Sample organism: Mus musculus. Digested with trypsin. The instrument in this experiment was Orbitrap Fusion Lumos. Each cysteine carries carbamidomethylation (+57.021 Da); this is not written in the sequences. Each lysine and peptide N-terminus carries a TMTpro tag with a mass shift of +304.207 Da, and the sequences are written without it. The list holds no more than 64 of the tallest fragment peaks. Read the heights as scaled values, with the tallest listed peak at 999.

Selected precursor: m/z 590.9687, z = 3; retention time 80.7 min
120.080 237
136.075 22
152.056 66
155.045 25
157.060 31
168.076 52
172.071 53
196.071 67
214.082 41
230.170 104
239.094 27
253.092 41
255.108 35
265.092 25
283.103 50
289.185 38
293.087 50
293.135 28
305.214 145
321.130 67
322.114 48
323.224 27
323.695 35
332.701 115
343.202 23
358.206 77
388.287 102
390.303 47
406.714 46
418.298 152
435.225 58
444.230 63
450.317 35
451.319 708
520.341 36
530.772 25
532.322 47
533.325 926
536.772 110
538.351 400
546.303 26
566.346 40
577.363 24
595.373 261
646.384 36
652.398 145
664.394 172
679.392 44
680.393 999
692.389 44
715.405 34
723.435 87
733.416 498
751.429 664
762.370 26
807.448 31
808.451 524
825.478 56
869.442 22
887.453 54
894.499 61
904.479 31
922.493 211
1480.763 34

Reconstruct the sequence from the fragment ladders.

The precursor's neutral mass is 1769.884 Da, given m/z 590.9687 and charge 3+.

From a start of water plus a proton (19.018), the y ions read from the C-terminal end:
y1 451.319: +432.301 = K(+304.21)
y2 538.351: +87.032 = S
y3 595.373: +57.022 = G
y4 762.370: +166.997 = S(+79.97)
Interval from the last y ion to the full peptide (MH+): 1008.52 = a gap, not read here

b series, reading in from the N-terminus, initial value a proton (1.007):
b1 418.298: +417.291 = L/I with the terminal +304.21
b2 533.325: +115.027 = D
b3 680.393: +147.068 = F
b4 751.429: +71.036 = A
b5 808.451: +57.022 = G
b6 922.493: +114.042 = N

Between the cleavages of b 922.493 and y 762.370, by the precursor mass: 87.04 = S

The matched peptide reads LDFAGNSS[Phospho]GSK and has a calculated mass of 1769.885 Da. Note that the steps do not separate L from I.

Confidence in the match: secure
Fragment annotation: 680.393 is b3, 533.325 is b2, 451.319 is y1, 751.429 is b4, 808.451 is b5, 733.416 is b4-H2O, 538.351 is y2, 595.373 is y3, 120.080 is immonium F, 922.493 is b6, 664.394 is y4-H3PO4, 418.298 is b1, 305.214 is whole tag, 652.398 is a3, 332.701 is y4-H3PO4++, 723.435 is a4, 894.499 is a6, 172.071 is GN internal, 390.303 is a1, 289.185 is y3-H2O++, 520.341 is y2-H2O, 904.479 is b6-H2O, 762.370 is y4, 577.363 is y3-H2O